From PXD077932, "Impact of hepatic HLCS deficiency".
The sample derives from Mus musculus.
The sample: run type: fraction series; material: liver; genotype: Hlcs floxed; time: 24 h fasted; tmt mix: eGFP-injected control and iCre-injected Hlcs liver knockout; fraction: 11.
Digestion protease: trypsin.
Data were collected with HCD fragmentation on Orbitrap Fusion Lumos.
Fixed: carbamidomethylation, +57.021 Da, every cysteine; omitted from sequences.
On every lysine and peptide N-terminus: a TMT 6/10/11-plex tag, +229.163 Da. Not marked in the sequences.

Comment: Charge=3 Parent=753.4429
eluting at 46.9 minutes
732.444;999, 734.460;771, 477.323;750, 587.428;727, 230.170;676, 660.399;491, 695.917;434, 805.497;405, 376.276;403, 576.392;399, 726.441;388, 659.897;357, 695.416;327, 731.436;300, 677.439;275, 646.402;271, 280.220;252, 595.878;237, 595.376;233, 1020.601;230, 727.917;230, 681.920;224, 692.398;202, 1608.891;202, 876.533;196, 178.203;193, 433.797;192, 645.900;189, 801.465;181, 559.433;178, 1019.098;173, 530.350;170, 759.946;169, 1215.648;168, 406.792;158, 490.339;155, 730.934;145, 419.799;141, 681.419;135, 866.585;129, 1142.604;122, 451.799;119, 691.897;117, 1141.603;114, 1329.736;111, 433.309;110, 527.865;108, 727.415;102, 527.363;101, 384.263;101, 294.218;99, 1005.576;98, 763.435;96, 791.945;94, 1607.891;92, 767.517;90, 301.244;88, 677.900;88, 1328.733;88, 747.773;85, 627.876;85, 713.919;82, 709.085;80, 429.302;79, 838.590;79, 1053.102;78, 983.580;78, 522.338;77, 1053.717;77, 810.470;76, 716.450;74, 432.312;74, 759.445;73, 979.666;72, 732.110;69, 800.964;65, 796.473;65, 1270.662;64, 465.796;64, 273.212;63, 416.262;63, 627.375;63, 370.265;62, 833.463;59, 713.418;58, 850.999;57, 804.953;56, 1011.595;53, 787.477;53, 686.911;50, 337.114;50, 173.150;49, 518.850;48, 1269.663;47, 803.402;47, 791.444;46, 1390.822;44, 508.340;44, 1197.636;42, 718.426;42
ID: KPM[Oxidation]VLGH[Oxidation]EAAGTVTK (confidence 0.70) / none of these (confidence 0.30)
Measured neutral mass: 2257.307 Da
Peaks accounted for:
| m/z | ion |
|---|---|
| 230.170 | cleaved tag |
| 294.218 | b1 2+ |
| 376.276 | y1 |
| 416.262 | b3 2+ |
| 465.796 | b4 2+ |
| 477.323 | y2 |
| 522.338 | b5 2+ |
| 559.433 | a1 |
| 576.392 | y3 |
| 587.428 | b1 |
| 627.375 | b7 2+ |
| 627.876 | b7 2+ 13C |
| 677.439 | y4 |
| 691.897 | b8 2+ |
| 716.450 | y5-H2O |
| 727.415 | b9 2+ |
| 732.110 | prec-CH4SO 3+ |
| 734.460 | y5 |
| 747.773 | prec-NH3 3+ |
| 767.517 | b3-CH4SO |
| 791.444 | b11 2+ |
| 805.497 | y6 |
| 833.463 | b12-NH3 2+ |
| 866.585 | b4-CH4SO |
| 876.533 | y7 |
| 979.666 | b5-CH4SO |
| 1005.576 | y8 |
| 1141.603 | y9-NH3 |
| 1142.604 | y9-NH3 13C |
| 1197.636 | y10-H2O |
| 1215.648 | y10 |
| 1328.733 | y11 |
| 1329.736 | y11 13C |
| 1607.891 | y14-CH4SO |